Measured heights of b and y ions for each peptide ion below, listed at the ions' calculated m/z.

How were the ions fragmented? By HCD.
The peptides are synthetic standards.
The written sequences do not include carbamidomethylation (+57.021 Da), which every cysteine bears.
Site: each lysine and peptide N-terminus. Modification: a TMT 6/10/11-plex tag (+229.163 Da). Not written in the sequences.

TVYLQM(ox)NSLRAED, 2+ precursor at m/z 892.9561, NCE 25
```
1355.626,125 y11
834.492,125 b5
826.437,999 b12²⁺
726.398,250 b10²⁺
706.434,125 b4
593.350,250 b3
430.286,375 b2
331.218,375 b1
```

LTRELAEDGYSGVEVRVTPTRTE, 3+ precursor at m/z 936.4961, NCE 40
```
1214.658,90 b9
1157.636,509 b8
1042.609,220 b7
883.439,100 y16²⁺
875.446,260 b14²⁺
825.926,999 y15²⁺
810.925,230 b13²⁺
803.426,370 y7
797.415,110 y14²⁺
761.391,509 b12²⁺
732.880,170 b11²⁺
704.357,340 y6
689.364,220 b10²⁺
607.833,290 b9²⁺
603.310,340 y5
579.322,959 b8²⁺
529.801,829 y9²⁺
521.808,140 b7²⁺
480.267,80 y8²⁺
444.302,90 b2
421.768,70 b5²⁺
405.209,70 y3
343.254,200 b1
300.705,70 b3²⁺
249.108,120 y2
148.060,110 y1
```

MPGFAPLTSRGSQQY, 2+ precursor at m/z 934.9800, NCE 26
```
1508.749,260 y14
1411.696,10 y13
1354.675,10 y12
1207.607,50 y11
1136.569,170 y10
1044.575,10 b8
943.527,20 b7
844.443,120 b14²⁺
830.443,20 b6
825.385,20 y7
780.414,30 b13²⁺
754.878,310 y14²⁺
733.390,160 b5
662.353,80 b4
644.358,70 b10²⁺
515.285,30 b3
458.263,20 b2
361.211,999 b1
310.140,20 y2
```

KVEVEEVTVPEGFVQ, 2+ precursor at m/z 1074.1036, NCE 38
```
1471.877,75 b9
1372.809,325 b8
1271.761,424 b7
1172.693,624 b6
1043.650,350 b5
914.608,250 b4
815.539,500 b3
736.442,50 b9²⁺
686.908,849 b8²⁺
686.497,250 b2
676.330,525 y6
636.384,999 b7²⁺
587.428,424 b1
450.235,50 y4
393.213,25 y3
246.145,474 y2
147.076,550 y1
```

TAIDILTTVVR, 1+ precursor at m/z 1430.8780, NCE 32
```
1256.766,300 b10
1157.698,220 b9
1058.630,140 b8
957.582,150 b7
856.534,290 b6
801.519,999 y7
743.450,190 b5
688.435,90 y6
630.366,310 b4
175.119,80 y1
```

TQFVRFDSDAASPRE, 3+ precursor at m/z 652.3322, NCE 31
```
1094.475,40 y10
947.406,40 y9
832.380,250 y8
826.418,10 b13²⁺
812.889,40 y14²⁺
777.891,220 b12²⁺
748.860,20 y13²⁺
745.348,40 y7
734.375,140 b11²⁺
705.413,80 b4
698.857,100 b10²⁺
675.326,20 y12²⁺
663.338,959 b9²⁺
630.321,649 y6
625.792,10 y11²⁺
606.345,160 b3
605.825,30 b8²⁺
562.309,999 b7²⁺
559.283,100 y5
504.795,30 b6²⁺
488.246,80 y4
459.276,90 b2
431.261,240 b5²⁺
401.214,90 y3
331.218,60 b1
148.060,30 y1
```

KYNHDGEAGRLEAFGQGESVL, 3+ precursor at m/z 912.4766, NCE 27
```
1619.802,68 y16
1302.664,45 b20²⁺
1253.130,114 b19²⁺
1209.614,204 b18²⁺
1145.092,91 b17²⁺
1116.582,295 b16²⁺
1052.552,68 b15²⁺
1024.042,159 b14²⁺
950.508,182 b13²⁺
914.989,318 b12²⁺
907.452,363 y9
864.534,45 b3
850.468,68 b11²⁺
836.415,885 y8
793.926,91 b10²⁺
715.875,23 b9²⁺
689.346,45 y7
687.364,114 b8²⁺
651.846,250 b7²⁺
632.325,23 y6
587.428,68 b1
587.324,23 b6²⁺
558.814,999 b5²⁺
504.266,23 y5
501.300,204 b4²⁺
447.245,23 y4
432.771,45 b3²⁺
318.202,45 y3
231.170,114 y2
132.102,45 y1
```

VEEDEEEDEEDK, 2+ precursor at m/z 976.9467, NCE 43
```
1333.548,10 b9
1251.543,20 y8
1204.505,110 b8
1122.500,20 y7
1089.479,40 b7
993.457,40 y6
960.436,90 b6
864.415,50 y5
831.393,140 b5
749.388,150 y4
702.351,470 b4
620.345,100 y3
587.324,140 b3
491.303,180 y2
458.281,420 b2
376.276,999 y1
329.239,579 b1
```

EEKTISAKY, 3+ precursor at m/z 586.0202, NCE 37
```
1217.714,70 b7
1146.677,130 b6
1059.645,150 b5
946.561,100 b4
911.540,300 y6
845.513,70 b3
810.492,350 y5
699.424,430 y8²⁺
697.408,999 y4
634.903,310 y7²⁺
610.376,290 y3
609.361,210 b7²⁺
573.842,330 b6²⁺
539.339,230 y2
530.326,450 b5²⁺
488.255,330 b2
473.784,420 b4²⁺
423.260,210 b3²⁺
359.213,340 b1
182.081,110 y1
```

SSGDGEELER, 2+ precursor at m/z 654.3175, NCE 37
```
1133.516,330 b9
1004.473,230 b8
991.433,180 y9
904.401,90 y8
891.389,839 b7
847.379,30 y7
762.347,480 b6
732.352,999 y6
675.331,20 y5
633.304,200 b5
576.283,779 b4
546.288,250 y4
461.256,50 b3
417.246,300 y3
404.234,90 b2
317.202,190 b1
304.162,70 y2
175.119,919 y1
```

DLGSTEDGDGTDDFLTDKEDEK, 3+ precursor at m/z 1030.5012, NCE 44
```
1507.623,30 b13
1221.673,20 y6
1176.522,20 b10
1119.500,90 b9
1106.646,30 y5
1004.473,30 b8
947.452,190 b7
849.454,20 y10²⁺
832.425,90 b6
791.940,10 y9²⁺
749.388,100 y4
703.382,130 b5
620.345,100 y3
602.335,310 b4
553.827,40 y5²⁺
515.303,270 b3
505.318,280 y2
458.281,230 b2
376.276,290 y1
345.197,999 b1
```

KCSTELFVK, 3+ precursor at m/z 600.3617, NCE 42
```
1324.734,30 b7
1212.650,30 y8
1177.665,60 b6
1064.581,120 b5
1052.619,20 y7
965.587,30 y6
935.538,20 b4
864.539,60 y5
834.491,20 b3
735.497,150 y4
712.405,40 b8²⁺
662.870,230 b7²⁺
622.413,320 y3
589.336,480 b6²⁺
587.428,70 b1
532.794,999 b5²⁺
475.344,400 y2
468.273,180 b4²⁺
417.749,110 b3²⁺
376.276,779 y1
374.233,70 b2²⁺
294.218,70 b1²⁺
```